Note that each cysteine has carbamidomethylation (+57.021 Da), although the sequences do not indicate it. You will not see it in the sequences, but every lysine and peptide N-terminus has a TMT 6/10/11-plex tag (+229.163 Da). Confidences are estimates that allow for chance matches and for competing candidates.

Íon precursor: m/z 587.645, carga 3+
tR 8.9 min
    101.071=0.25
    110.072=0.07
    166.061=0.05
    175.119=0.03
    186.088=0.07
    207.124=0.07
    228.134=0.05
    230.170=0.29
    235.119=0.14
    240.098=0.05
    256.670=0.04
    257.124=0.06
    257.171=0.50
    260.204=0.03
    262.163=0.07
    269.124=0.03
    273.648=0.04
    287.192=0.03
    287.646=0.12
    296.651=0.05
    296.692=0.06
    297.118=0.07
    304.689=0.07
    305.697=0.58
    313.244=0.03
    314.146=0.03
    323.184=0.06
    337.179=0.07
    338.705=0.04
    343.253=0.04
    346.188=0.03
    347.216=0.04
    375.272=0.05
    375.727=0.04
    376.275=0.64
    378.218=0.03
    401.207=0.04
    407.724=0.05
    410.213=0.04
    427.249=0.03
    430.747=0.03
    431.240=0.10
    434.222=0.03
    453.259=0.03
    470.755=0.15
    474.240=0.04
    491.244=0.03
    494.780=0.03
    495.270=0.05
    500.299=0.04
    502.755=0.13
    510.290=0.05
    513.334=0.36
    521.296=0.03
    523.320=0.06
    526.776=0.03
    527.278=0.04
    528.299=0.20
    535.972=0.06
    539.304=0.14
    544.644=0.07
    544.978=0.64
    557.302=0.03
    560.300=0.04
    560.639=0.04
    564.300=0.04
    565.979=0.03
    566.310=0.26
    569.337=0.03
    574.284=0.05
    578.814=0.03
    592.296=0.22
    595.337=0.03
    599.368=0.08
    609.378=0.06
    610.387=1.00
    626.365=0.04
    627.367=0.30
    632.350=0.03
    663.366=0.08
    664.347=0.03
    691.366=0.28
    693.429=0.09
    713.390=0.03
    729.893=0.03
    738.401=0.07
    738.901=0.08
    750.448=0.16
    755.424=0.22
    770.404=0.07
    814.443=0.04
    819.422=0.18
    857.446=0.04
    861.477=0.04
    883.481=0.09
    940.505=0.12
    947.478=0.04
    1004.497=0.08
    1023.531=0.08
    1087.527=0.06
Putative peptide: GM(+15.99)GTVQQGM(+15.99)PHK, probability 0.99
Modified residues: oxidation on M2 and oxidation on M9
Calculated mass: 1759.9115 Da
Matched intensity: 64%
Backbone bonds with an ion: 11 of 11
Taxon: Gallus gallus
Marked peaks:
y1	376.275
y2	513.334
y2(2+)	257.171
y3	610.387
y3(2+)	305.697
y5	814.443
y5(2+)	407.724
y10(2+)	664.347
b1	287.192
b2	434.222
b3	491.244
b4	592.296
b5	691.366
b6	819.422
b7	947.478
b8	1004.497
y5-CH4SO	750.448
y5-CH4SO(2+)	375.727
y10-CH4SO(2+)	632.350
b3-CH4SO	427.249
b4-CH4SO	528.299
b4-H2O	574.284
b5-CH4SO	627.367
b6-CH4SO	755.424
b7-CH4SO	883.481
b8-CH4SO	940.505
a4	564.300
a5	663.366
prec-CH4SO(3+)	566.310
int QG	186.088
int PH-CO	207.124
int VQ	228.134
int PH	235.119
int QQ	257.124
int QQG	314.146
Q immonium	101.071
H immonium	110.072
tag ion	230.170

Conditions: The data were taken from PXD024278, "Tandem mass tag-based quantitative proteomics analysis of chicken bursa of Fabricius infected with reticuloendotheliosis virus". Biological source: Gallus gallus. The sample: strain: specific-pathogen-free chicken; material: bursa of Fabricius; fraction: 8. The proteins were cleaved with trypsin. Instrument used: Q Exactive Plus. Fragmentation used: HCD.